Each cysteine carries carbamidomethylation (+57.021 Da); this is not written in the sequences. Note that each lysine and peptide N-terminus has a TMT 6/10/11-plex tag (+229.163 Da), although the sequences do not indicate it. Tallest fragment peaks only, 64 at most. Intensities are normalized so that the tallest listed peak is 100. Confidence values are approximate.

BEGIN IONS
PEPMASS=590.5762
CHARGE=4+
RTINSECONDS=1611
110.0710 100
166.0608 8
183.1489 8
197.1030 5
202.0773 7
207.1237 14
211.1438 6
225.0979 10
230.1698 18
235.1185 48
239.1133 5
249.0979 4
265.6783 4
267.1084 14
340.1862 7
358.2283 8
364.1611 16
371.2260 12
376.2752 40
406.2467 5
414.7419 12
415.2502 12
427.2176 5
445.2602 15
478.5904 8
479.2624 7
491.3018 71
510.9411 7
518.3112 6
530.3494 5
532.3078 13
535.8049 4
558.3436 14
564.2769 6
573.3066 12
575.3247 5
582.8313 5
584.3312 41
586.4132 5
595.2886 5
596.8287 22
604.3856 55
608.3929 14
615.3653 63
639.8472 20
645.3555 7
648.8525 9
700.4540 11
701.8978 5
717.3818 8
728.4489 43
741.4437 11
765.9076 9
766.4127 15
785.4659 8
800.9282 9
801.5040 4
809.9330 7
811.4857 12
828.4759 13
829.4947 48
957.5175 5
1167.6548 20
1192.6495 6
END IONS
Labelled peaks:
H immonium	110.07
internal-PL-CO	183.15
internal-SH-CO	197.10
internal-PH-CO	207.12
internal-PL	211.14
internal-SH	225.10
tag ion	230.17
internal-PH	235.12
internal-HE-CO	239.11
internal-HE-H2O	249.10
internal-HE	267.11
internal-EPL	340.19
b1	358.23
internal-PHE	364.16
y4++	371.23
y1	376.28
y5++	414.74
internal-PLES	427.22
b2	445.26
y10+++	478.59
y6++	479.26
y2	491.30
y11+++	510.94
a3	530.35
b8++	532.31
y7++	535.80
b3	558.34
internal-PLESH	564.28
y8-H2O++	575.32
y8++	584.33
b9++	596.83
y3	604.39
b4	615.37
y9-H2O++	639.85
b10++	645.36
y9++	648.85
a5	700.45
b11++	701.90
y10++	717.38
b5	728.45
y4	741.44
y11++	765.91
b12++	766.41
b13-H2O++	800.93
a6	801.50
b13++	809.93
b6-H2O	811.49
y5	828.48
b6	829.49
y6	957.52
y8	1167.65
b9	1192.65
Suggested sequence: QSIGLTPHEPLESHIDK
Assignment confidence: probable, 90%
Mods: only the fixed ones | Elemental formula: C99[13C]8H173N25[15N]2O32 | Monoisotopic mass: 2358.2949 Da | Share of listed intensity explained: 91% | Peptide ends: one end was not made by the enzyme | Order taken from the database: none

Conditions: The sample was taken from Chryseobacterium sp. P567. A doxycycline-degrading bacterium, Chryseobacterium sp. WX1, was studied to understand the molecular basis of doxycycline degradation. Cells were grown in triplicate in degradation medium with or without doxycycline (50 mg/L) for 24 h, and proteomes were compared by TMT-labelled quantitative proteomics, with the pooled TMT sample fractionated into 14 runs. Recorded for this sample: strain: WX1; material: cells; time: 24 h; medium: doxycycline degradation medium. Proteins were cut into peptides with trypsin. Instrument and fragmentation method: Orbitrap Exploris 480, HCD.